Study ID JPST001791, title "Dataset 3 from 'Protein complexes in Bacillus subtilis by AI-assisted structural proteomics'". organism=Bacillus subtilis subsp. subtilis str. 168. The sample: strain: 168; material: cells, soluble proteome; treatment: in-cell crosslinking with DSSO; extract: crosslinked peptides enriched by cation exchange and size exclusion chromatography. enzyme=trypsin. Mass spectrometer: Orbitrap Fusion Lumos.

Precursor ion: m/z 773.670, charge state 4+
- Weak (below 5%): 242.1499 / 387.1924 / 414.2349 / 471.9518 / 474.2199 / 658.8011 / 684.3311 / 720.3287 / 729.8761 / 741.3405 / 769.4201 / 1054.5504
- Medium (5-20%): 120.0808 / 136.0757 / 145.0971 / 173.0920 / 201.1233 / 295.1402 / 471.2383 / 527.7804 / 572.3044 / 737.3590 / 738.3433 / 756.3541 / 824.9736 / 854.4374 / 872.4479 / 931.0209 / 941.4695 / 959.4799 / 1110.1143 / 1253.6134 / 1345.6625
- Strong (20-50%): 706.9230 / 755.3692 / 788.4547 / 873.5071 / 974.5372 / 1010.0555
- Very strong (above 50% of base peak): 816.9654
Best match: TATSVNQAVSIASDIGYPVLVRPSYVLGGR via the M+1 peak
Conf.: good
PTMs: none; Molecular formula: C137H224N38O43; Measured neutral mass: 3090.651 Da (M+1 peak); Residues whose order the peaks leave open: T1-A2, T3-V9, P18-R30
Fragment annotation:
136.0757 imm. Y
145.0971 a2
173.0920 b2
201.1233 int SI
684.3311 b7-H2O
706.9230 y13++
755.3692 b8-H2O
756.3541 b8-NH3
788.4547 y14++
816.9654 y15++
854.4374 b9-H2O
872.4479 b9
873.5071 y16++
931.0209 y17++
941.4695 b10-H2O
959.4799 b10
974.5372 y18++
1010.0555 y19++
1054.5504 b11-H2O
1110.1143 y21++
1345.6625 b14